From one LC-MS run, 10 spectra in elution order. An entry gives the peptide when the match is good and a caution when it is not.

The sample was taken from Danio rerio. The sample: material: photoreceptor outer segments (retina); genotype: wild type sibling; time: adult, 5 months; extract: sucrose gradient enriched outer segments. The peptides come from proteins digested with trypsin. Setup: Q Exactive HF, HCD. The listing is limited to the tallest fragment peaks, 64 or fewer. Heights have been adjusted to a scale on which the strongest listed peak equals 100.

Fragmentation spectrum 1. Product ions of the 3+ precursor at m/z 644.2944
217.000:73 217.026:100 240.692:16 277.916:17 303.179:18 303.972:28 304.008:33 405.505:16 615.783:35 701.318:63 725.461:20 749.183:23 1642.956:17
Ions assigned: 303.179 y2+ +QR, 615.783 y10++, 701.318 b7+
Potential peptides:
* REGAESAPEGEMQQQQR - uncertain, 60%
* none of these - uncertain, 40%

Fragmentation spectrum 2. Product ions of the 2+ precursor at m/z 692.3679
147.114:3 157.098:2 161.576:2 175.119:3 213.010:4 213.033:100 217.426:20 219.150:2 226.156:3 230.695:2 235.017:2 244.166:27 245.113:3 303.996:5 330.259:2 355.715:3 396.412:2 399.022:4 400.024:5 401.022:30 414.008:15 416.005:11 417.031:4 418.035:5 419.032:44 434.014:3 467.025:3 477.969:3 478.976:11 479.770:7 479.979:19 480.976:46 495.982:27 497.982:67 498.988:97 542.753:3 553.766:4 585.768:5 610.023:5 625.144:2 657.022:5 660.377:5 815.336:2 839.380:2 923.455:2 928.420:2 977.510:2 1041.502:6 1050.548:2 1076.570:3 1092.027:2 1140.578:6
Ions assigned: 147.114 y1+ +K, 244.166 y2+ +P, 815.336 b8+, 928.420 b9+ +L, 1041.502 b10+ +L, 1140.578 b11+ +V, 226.156 y2-H2O+, 977.510 b10-CH4SO+, 1076.570 b11-CH4SO+
Potential peptides:
* ETTAGHM[Oxidation]ALLVPK - outside chance, 30%
* none of these - favoured, 70%

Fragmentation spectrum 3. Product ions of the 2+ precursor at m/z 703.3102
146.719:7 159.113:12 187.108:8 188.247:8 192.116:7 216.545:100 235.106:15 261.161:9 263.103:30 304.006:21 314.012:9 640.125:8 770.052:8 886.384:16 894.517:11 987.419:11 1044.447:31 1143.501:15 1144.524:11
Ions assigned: 886.384 y8+, 987.419 y9+ +T, 1044.447 y10+ +G, 1143.501 y11+ +V, 263.103 b2+ +FD, 187.108 y2-NH3+, 235.106 a2+
Potential peptides:
* FDVGTDTYDTSGK - probable, 90%
Elemental formula: C60H88N14O25
Explained intensity: 37%
Backbone bonds with an ion: 4 of 12

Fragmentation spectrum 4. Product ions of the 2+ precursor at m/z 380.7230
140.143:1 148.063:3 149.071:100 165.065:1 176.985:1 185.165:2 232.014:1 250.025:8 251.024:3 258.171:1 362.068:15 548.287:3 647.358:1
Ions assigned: 548.287 y5+, 647.358 y6+ +V, 185.165 a2+
Potential peptides:
* LVC[Carbamidomethyl]AGLK - favoured, 75%
* none of these - outside chance, 25%

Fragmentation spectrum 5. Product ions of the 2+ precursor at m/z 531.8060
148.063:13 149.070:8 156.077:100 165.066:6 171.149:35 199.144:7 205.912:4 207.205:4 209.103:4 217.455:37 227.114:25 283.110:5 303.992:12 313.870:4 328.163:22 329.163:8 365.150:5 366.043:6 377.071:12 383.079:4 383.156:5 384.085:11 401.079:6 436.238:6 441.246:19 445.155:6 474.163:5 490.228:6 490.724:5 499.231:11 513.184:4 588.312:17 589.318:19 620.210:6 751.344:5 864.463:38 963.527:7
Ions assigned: 436.238 y4+, 864.463 y8+, 963.527 y9+ +V, 199.144 b2+ +VV, 171.149 a2+
Potential peptides:
* VVSDLLSTTK - probable, 90%
Elemental formula: C46H83N11O17
Explained intensity: 19%
Backbone bonds with an ion: 3 of 9

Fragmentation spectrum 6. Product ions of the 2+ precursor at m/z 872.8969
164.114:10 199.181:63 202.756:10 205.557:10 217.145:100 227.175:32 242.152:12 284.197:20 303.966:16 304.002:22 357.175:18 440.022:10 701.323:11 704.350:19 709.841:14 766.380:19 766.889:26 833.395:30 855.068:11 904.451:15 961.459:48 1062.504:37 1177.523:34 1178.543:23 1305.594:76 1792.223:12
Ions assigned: none made
Potential peptides: none found

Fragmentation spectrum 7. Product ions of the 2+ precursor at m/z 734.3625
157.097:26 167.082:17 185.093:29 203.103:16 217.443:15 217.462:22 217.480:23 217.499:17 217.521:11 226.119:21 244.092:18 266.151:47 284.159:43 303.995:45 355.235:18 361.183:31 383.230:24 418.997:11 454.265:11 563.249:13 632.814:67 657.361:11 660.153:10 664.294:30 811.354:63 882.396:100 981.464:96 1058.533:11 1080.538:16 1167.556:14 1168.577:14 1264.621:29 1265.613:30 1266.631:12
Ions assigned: 361.183 y3+ +GER, 563.249 y5+ +SD, 664.294 y6+ +T, 811.354 y7+ +F, 882.396 y8+ +A, 981.464 y9+ +V, 1080.538 y10+ +V, 1167.556 y11+ +S, 1264.621 y12+ +P, 632.814 y12++, 203.103 b2+ +TT, 185.093 b2-H2O+, 266.151 int(PSV-H2O), 284.159 int(PSV), 383.230 int(PSVV), 454.265 int(PSVVA)
Potential peptides:
* TTPSVVAFTSDGER with an M+1 precursor - probable, 90%
Elemental formula: C62H99N17O24
Explained intensity: 66%
Backbone bonds with an ion: 9 of 13

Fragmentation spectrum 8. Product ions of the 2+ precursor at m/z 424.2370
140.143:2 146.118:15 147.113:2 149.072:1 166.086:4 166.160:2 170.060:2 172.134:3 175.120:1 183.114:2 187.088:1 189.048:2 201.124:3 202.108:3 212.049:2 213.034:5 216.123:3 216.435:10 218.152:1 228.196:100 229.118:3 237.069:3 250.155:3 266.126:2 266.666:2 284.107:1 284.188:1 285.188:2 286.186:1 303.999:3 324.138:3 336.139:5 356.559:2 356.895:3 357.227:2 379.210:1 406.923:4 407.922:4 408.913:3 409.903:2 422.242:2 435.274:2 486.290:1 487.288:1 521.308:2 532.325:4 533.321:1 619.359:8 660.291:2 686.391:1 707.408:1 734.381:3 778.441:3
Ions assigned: 175.120 y1+ +R, 435.274 y3+ +FL, 532.325 y4+ +P, 266.666 y4++, 619.359 y5+ +S, 734.381 y6+ +D, 229.118 b2+ +LD, 201.124 a2+
Potential peptides:
* LDSPFLR - favoured, 80%
* none of these - outside chance, 20%

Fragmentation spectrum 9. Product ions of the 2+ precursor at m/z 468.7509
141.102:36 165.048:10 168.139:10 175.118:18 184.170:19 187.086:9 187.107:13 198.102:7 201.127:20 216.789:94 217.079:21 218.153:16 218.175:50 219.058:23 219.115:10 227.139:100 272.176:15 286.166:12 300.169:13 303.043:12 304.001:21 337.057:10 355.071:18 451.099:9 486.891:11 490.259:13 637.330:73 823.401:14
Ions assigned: 175.118 y1+ +R, 490.259 y4+ +TVD, 637.330 y5+ +F, 823.401 y6+ +W, 300.169 b2+ +LW, 272.176 a2+
Potential peptides:
* LWFTVDR - probable, 85%
* none of these - outside chance, 15%
Elemental formula: C45H65N11O11
Explained intensity: 22%
Backbone bonds with an ion: 4 of 6

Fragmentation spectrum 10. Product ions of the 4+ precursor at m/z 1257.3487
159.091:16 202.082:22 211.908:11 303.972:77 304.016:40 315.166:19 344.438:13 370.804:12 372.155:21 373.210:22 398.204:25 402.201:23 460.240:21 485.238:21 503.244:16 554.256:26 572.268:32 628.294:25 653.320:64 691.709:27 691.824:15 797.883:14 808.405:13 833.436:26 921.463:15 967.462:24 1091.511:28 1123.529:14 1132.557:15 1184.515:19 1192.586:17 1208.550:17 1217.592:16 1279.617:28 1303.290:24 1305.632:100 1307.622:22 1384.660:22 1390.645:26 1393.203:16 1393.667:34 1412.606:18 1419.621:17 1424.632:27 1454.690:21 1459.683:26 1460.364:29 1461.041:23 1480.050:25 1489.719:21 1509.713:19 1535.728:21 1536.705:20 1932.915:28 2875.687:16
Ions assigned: none made
Potential peptides: not identified